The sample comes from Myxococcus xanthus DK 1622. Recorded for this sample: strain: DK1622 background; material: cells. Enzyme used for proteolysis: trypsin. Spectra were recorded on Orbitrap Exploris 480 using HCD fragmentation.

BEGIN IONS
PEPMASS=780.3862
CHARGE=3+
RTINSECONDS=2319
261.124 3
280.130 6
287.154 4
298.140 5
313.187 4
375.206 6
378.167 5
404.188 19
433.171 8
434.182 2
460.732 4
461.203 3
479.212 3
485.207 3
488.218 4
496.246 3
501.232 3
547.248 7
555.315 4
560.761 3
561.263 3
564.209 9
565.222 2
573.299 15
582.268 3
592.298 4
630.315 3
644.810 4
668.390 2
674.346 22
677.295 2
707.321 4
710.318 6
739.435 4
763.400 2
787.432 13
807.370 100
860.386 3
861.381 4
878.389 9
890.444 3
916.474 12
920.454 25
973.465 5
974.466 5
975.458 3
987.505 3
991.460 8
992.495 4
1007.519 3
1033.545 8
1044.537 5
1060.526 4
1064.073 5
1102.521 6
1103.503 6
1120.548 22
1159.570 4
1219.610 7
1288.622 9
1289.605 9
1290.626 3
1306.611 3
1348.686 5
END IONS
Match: TEFTLDNGLEVSLLPYGDMPK (prob. 99%)
Chemical formula: C105H163N23O35S | Theoretical neutral mass: 2338.1403 Da | Error: -1.5 ppm | Matched intensity: 58% | Species: Myxococcus xanthus | Neutral mass: 2338.137 Da
Fragment assignments: PY internal at 261.124 | y3 at 375.206 | b3 at 378.167 | y7++ at 404.188 | PYGD internal at 433.171 | y8++ at 460.732 | b4-H2O at 461.203 | b4 at 479.212 | y5 at 547.248 | PYGDM internal at 564.209 | b5 at 592.298 | b6 at 707.321 | y6 at 710.318 | y7 at 807.370 | b8-H2O at 860.386 | b8 at 878.389 | y8 at 920.454 | b9-H2O at 973.465 | b9-H2O isotope at 974.466 | b9 at 991.460 | y9 at 1033.545 | b10-H2O at 1102.521 | b10-NH3 at 1103.503 | b12-H2O at 1288.622 | b12-NH3 at 1289.605 | b12 at 1306.611 | y12 at 1348.686
Probably mixed in: ALGALELAASLTADGAEITPETAR (3+), giving b4 at 313.187 | b6 at 555.315 | y5 at 573.299 | y6 at 674.346 | b8 at 739.435 | y7 at 787.432 | y8 at 916.474 | y9 at 987.505 | y10 at 1044.537